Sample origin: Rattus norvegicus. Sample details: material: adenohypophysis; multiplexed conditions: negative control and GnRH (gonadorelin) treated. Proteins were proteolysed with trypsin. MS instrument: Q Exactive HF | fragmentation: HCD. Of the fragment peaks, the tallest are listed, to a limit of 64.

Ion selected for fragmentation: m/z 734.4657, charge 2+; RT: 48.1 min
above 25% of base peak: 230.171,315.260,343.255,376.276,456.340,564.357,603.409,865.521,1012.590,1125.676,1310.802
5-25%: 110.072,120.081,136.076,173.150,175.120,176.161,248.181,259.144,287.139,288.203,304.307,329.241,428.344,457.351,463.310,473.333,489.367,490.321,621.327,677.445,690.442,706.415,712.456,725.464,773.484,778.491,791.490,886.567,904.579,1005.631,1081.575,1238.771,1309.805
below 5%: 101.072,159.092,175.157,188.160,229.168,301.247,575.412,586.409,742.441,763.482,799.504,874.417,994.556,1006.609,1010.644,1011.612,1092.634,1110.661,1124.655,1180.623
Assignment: [TMT6plex]-LIFSTITSK[TMT6plex]
Confidence in the match: secure, 99%
Elemental formula: C63[13C]8H120N12[15N]2O18; Monoisotopic mass: 1466.9114 Da; Precursor mass error: +3.7 ppm; Share of listed intensity explained: 68%; From protein: 26S proteasome regulatory subunit 6B (Psmc4, Q63570); Observed mass: 1466.917 Da
Peak assignments: F immonium = 120.08, intact tag = 230.17, a1 = 315.26, b1 = 343.26, y1 = 376.28, a2 = 428.34, b2 = 456.34, y2 = 463.31, y3 = 564.36, a3 = 575.41, b3 = 603.41, y4 = 677.45, b4 = 690.44, prec-H2O^2+ = 725.46, b5-H2O = 773.48, y5 = 778.49, b5 = 791.49, y6 = 865.52, b6-H2O = 886.57, b6 = 904.58, b7 = 1005.63, y7 = 1012.59, y8 = 1125.68